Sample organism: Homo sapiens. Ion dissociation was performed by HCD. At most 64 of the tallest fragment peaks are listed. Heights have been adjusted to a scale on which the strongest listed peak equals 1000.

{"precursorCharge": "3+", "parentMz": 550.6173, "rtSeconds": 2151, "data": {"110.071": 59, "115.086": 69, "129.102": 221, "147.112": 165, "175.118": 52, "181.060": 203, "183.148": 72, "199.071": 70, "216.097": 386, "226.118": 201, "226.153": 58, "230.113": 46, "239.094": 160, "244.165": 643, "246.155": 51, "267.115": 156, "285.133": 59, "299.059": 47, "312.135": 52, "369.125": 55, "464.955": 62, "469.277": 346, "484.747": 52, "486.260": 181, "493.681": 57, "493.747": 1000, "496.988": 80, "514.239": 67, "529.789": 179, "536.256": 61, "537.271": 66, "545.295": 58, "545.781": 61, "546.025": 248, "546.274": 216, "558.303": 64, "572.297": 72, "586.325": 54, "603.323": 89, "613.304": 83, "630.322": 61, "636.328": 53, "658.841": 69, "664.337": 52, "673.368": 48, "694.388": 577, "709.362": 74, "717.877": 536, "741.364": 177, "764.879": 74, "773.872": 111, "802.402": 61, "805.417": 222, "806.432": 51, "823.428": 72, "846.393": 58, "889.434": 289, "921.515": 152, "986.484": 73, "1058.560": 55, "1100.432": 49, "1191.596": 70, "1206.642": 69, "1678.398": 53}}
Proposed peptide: SQTQFHVQPQPQPK
Probability correct: 99%
Elemental formula: C73H112N22O22
Calculated mass: 1648.8322 Da
Mass error: -1.3 ppm
Bonds covered: 8 of 13
Source protein: Zyxin (ZYX, Q15942)
Protein positions: 218-231
Annotated peaks: imm H (110.071); y(1)-H2O+ (129.102); y(1)+ (147.112); b(2)-NH3+ (199.071); b(2)+ (216.097); internal-QP (226.118); y(2)-H2O+ (226.153); internal-QT (230.113); y(2)+ (244.165); internal-FH (285.133); y(4)+ (469.277); internal-TQFH (514.239); y(9)++ (529.789); y(10)++ (603.323); y(11)-NH3++ (658.841); y(6)+ (694.388); y(12)-NH3++ (709.362); y(12)++ (717.877); y(7)-NH3+ (805.417); y(8)+ (921.515); y(9)+ (1058.560)